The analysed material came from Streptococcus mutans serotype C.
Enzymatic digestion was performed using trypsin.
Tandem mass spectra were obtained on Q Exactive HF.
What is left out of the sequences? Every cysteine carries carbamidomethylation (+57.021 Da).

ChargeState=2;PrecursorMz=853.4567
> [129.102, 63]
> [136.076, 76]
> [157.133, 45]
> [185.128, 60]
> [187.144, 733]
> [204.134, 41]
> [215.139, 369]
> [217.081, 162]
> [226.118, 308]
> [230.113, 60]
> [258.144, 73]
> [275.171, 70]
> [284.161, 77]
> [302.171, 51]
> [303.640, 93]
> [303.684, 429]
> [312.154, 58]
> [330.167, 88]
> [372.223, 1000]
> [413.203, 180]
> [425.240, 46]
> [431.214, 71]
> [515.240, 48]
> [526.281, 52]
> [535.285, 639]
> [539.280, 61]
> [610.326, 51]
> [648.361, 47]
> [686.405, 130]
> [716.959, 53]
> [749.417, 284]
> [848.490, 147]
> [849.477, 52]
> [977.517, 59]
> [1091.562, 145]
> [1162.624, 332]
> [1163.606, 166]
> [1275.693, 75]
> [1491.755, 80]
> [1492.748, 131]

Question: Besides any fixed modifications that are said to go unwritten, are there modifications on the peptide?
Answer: No reportable modification.

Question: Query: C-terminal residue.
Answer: Lysine (K)

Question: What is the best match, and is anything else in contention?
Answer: TLSELANEVTIYPQK, probability 99%

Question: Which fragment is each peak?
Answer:
ion	m/z
y1-H2O	129.10
immonium Y	136.08
int(LA-CO)	157.13
int(LA)	185.13
a2	187.14
b2	215.14
int(SE)	217.08
int(PQ)	226.12
y2-NH3	258.14
y2	275.17
b3-H2O	284.16
b3	302.17
int(LSE-H2O)	312.15
int(LSE)	330.17
y3	372.22
b4-H2O	413.20
b4	431.21
b5-H2O	526.28
y4	535.29
y5	648.36
y6	749.42
y7	848.49
y8	977.52
y9	1091.56
y10	1162.62
y11	1275.69
y13	1491.76
y13 13C	1492.75

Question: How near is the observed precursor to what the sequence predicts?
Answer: The m/z should be 853.4540 in theory, so the error is +3.2 ppm.